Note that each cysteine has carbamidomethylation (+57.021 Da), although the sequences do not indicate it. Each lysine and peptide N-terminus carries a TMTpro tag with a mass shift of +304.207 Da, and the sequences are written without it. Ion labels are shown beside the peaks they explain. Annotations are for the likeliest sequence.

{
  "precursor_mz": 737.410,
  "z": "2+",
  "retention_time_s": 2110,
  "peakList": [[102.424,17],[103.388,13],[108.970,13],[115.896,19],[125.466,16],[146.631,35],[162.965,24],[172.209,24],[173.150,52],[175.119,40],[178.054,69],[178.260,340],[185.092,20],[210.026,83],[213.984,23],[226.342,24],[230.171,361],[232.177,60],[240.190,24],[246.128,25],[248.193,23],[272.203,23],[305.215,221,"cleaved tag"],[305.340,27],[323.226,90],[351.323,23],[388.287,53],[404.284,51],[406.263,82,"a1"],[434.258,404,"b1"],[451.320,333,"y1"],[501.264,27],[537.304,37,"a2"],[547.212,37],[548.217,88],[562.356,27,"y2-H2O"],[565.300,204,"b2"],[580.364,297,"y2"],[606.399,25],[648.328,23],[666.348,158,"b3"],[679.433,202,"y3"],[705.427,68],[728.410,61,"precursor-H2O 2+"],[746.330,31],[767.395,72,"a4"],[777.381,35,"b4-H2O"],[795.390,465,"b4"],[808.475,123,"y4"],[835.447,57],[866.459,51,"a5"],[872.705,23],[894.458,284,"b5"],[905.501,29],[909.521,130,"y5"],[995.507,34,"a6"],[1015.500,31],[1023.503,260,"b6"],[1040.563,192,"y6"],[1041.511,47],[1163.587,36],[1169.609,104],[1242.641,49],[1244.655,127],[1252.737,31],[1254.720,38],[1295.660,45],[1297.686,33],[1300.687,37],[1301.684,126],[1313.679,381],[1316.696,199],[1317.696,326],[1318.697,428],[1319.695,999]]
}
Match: EMTEVEK
Match confidence: almost certain, 99%
PTMs: only the fixed ones | Chemical formula: C51[13C]14H110N10[15N]4O21S | Monoisotopic mass: 1472.8042 Da | Intensity explained: 42% | Bond coverage: 6 of 6 | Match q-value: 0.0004 | From protein: ATP-binding cassette sub-family B member 10, mitochondrial (Abcb10, Q9JI39) | Location: 335-341 | Taxon: Mus musculus | Measured neutral mass: 1472.805 Da | Residues whose order the peaks leave open: none

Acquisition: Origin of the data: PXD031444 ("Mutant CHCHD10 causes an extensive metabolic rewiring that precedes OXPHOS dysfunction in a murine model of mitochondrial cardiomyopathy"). Species of origin: Mus musculus. Sample details: material: heart. The proteins underwent trypsin digestion. Acquired on Orbitrap Fusion Lumos with HCD.